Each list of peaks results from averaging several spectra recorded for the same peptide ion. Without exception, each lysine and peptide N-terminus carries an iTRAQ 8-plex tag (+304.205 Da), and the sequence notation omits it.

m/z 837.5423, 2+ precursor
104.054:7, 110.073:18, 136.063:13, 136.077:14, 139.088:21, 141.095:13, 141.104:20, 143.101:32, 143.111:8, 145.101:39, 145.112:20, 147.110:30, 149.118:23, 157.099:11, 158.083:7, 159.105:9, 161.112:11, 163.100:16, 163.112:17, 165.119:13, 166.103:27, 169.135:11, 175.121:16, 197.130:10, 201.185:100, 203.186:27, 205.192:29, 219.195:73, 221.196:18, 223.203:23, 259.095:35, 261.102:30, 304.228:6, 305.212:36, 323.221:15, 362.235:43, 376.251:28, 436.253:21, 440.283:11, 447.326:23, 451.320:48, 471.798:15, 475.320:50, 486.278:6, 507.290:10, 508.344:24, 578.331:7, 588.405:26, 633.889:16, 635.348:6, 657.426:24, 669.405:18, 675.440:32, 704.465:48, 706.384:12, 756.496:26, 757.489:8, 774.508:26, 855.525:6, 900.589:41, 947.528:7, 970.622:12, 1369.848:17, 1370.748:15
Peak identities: 475.320 b(2), 704.465 y(4), 451.320 y(1), 362.235 b(1), 900.589 y(6), 305.212 whole tag, 675.440 b(4), 756.496 b(5)-18, 588.405 b(3), 774.508 b(5), 508.344 y(2), 657.426 b(4)-18, 447.326 a(2), 970.622 b(7), 757.489 b(5)-18 13C
Suggested sequence: GILSVPVPVGK
Posterior probability: 99%
Next best: none
Mods: only the fixed ones
Elemental formula: C64[13C]14H136N18[15N]2O19
Monoisotopic mass: 1673.0701 Da
Bonds covered: 8 of 10
Protein: Glutarate 2-hydroxylase (glaH, P76621)
Position in protein: 271-281

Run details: The sample comes from Escherichia coli. The fragments were produced by HCD.